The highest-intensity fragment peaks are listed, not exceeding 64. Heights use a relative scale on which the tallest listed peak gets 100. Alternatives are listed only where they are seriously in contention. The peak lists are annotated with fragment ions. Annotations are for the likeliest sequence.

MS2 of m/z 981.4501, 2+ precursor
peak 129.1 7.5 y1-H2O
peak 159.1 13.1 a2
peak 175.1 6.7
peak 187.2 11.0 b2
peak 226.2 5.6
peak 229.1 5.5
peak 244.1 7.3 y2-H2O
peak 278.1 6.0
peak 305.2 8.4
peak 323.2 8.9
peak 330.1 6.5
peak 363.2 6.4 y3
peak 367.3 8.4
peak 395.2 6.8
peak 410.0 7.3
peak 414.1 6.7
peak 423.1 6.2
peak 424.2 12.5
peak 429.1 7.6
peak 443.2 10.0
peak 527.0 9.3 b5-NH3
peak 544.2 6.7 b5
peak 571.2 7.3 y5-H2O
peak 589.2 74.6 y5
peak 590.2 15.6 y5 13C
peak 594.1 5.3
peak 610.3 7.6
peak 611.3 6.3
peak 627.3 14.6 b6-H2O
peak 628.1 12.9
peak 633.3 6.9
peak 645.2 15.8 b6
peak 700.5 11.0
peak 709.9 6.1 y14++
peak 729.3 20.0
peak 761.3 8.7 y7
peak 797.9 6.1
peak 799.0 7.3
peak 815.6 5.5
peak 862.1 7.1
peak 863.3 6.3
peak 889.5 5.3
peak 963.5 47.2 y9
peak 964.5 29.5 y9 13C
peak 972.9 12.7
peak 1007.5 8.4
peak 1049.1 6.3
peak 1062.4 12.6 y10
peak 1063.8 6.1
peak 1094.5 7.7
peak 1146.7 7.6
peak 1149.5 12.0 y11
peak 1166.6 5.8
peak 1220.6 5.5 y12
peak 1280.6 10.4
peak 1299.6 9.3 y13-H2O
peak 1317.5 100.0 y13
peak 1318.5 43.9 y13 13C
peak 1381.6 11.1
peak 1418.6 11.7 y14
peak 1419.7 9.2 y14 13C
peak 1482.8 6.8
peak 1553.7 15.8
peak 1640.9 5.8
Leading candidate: SVENNTPASVTTGDPETDK
Certainty: very high
PTMs: none | Theoretical neutral mass: 1960.8862 Da | Explained intensity: 60% | Bonds covered: 10 of 18 | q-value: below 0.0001 | Protein match: Eukaryotic translation initiation factor 2A (eif2a.L, A0A1L8GAF3) | Location: 512-530 | Species: Xenopus laevis | Measured neutral mass: 1960.886 Da

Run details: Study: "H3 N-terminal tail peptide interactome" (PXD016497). The biological source of the sample is Xenopus laevis. Sample details: material: egg extract; extract: biotinylated H3.3 N-terminal tail peptide pull-down, streptavidin beads. Proteolysis: trypsin. Instrument: Orbitrap Fusion, HCD. Fragment masses are of low resolution, good to about 0.5 m/z.